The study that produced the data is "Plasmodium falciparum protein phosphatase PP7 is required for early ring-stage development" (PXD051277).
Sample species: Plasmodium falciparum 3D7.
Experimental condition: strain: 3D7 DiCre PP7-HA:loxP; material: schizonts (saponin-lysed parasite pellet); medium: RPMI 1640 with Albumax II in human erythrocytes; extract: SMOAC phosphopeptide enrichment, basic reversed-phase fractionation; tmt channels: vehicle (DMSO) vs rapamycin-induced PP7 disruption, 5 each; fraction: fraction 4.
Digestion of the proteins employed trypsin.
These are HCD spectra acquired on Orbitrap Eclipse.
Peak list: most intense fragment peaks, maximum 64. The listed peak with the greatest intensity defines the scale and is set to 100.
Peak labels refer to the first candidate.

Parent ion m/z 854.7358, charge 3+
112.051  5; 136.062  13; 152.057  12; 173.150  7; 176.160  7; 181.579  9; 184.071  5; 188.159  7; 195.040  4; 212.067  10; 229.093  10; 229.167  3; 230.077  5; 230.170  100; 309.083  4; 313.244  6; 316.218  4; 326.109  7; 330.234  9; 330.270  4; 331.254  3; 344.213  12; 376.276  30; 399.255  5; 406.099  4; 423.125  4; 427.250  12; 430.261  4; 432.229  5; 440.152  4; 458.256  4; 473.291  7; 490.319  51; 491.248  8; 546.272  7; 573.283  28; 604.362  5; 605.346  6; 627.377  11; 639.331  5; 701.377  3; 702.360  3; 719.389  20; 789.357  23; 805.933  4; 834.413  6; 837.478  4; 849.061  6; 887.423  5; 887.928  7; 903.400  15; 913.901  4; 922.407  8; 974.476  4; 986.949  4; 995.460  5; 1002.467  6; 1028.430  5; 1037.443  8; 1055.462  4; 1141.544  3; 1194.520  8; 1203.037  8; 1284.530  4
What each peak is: 376.276 (y1) | 490.319 (y2) | 605.346 (y3) | 719.389 (y4) | 834.413 (y5) | 887.423 (y13 2+) | 995.460 (y15 2+) | 344.213 (b1) | 458.256 (b2) | 573.283 (b3) | 789.357 (b5) | 903.400 (b6) | 1002.467 (b7) | 922.407 (b14 2+) | 473.291 (y2-NH3) | 701.377 (y4-H2O) | 702.360 (y4-NH3) | 986.949 (y15-NH3 2+) | 1141.544 (b8-NH3) | 913.901 (b14-NH3 2+) | 1028.430 (b16-NH3 2+) | 316.218 (a1) | 430.261 (a2) | 974.476 (a7) | 849.061 (parent-NH3 3+) | 229.093 (int(NN)) | 230.077 (int(ND)) | 230.170 (intact tag) | 887.928 (y13 2+ isotope)
Leading candidate: [+229.1629]-NNDTDNVRNNNNNDNDNK[+229.1629]
Confidence: 0.99
Modified residues: a TMT 6/10/11-plex tag on the N-terminus and a TMT 6/10/11-plex tag on K18
Molecular formula: C93[13C]8H162N34[15N]2O42
Precursor mass error: -0.0 ppm
Share of listed intensity explained: 64%
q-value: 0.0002
Source protein: E3 ubiquitin-protein ligase, putative (PF3D7_1004300, Q8IJZ4)
Position in protein: 766-783
Taxon: Plasmodium falciparum
Stretches of unproven order: T4-D5, R8-N13